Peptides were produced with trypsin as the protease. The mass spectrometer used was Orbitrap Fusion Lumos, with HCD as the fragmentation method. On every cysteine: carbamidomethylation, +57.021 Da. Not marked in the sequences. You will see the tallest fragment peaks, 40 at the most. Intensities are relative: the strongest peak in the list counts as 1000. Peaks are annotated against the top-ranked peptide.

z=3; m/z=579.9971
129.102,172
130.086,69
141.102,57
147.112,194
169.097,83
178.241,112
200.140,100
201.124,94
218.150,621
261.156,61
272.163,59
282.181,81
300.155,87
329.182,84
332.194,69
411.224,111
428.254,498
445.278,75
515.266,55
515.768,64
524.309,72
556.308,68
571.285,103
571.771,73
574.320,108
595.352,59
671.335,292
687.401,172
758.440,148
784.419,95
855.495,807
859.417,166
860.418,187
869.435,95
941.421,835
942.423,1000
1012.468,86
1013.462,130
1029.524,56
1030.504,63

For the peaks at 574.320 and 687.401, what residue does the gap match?
The distance between the peaks is 113.081, which fits the residue mass of leucine or isoleucine (L/I), 113.084.

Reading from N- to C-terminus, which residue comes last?
That is lysine (K).

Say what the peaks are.
147.112 → y1 +K
261.156 → y2 +N
332.194 → y3 +A
445.278 → y4 +L
574.320 → y5 +E
687.401 → y6 +L
758.440 → y7 +A
855.495 → y8 +P
201.124 → b2 +IS
329.182 → b3 +Q
428.254 → b4 +V
556.308 → b5 +Q
671.335 → b6 +D
784.419 → b7 +I
129.102 → y1-H2O
130.086 → y1-NH3
411.224 → b4-NH3
141.102 → int. PA-CO
169.097 → int. PA
282.181 → int. PAL
524.309 → int. PALEL

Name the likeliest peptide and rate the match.
ISQVQDIVPALELANK (very high)

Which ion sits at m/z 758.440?
The ion y7 accounts for m/z 758.440: the last 7 residues (ALELANK), charge 1+.